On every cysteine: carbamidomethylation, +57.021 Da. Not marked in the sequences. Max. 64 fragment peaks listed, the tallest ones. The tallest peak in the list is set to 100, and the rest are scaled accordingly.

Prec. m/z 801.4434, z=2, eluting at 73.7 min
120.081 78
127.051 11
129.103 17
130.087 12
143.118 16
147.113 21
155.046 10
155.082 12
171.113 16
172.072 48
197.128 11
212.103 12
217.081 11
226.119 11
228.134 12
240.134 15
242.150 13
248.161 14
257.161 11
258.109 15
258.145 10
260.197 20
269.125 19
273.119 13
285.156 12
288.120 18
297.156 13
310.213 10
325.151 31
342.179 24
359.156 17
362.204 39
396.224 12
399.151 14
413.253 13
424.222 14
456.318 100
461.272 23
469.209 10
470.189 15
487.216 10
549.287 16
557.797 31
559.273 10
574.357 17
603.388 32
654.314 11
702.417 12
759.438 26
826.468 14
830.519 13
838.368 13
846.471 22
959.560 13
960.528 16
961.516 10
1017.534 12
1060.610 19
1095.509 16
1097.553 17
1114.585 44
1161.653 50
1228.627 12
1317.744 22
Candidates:
* GNIGVTTENIFPVIK [0.90]
Mods: none | Share of listed intensity explained: 46% | Protein match: Chaperone protein HtpG (PBR_1050, D8DST1) | Observed mass: 1600.872 Da | Residues whose order the peaks leave open: G1-N2, N9-I10, P12-V13
Annotated peaks: 147.113 -> y1, 260.197 -> y2, 456.318 -> y4, 603.388 -> y5, 830.519 -> y7, 959.560 -> y8, 1060.610 -> y9, 1161.653 -> y10, 1317.744 -> y12, 172.072 -> b2, 285.156 -> b3, 342.179 -> b4, 129.103 -> y1-18, 130.087 -> y1-17, 155.046 -> b2-17, 325.151 -> b4-17, 424.222 -> b5-17, 257.161 -> a3, 197.128 -> internal-PV, 228.134 -> internal-NI, 310.213 -> internal-PVI, 120.081 -> imm F
Apparently also in the isolation window: GLSGQGDGPSVASFIQTDAAINPGNSGGALVNTK, charge 4, m/z 800.90; its peaks: 171.113 -> b2, 248.161 -> y2, 258.145 -> b3, 362.204 -> y3, 461.272 -> y4, 574.357 -> y5, 702.417 -> y7, 759.438 -> y8, 846.471 -> y9, 1017.534 -> y11, 1114.585 -> y12, 1228.627 -> y13

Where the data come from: The biological source of the sample is Segatella baroniae B14. Sample conditions: strain: B14; material: cells; medium: M2-B. The sample was digested using trypsin. Peptides were fragmented with HCD and the spectra were recorded on Q Exactive HF.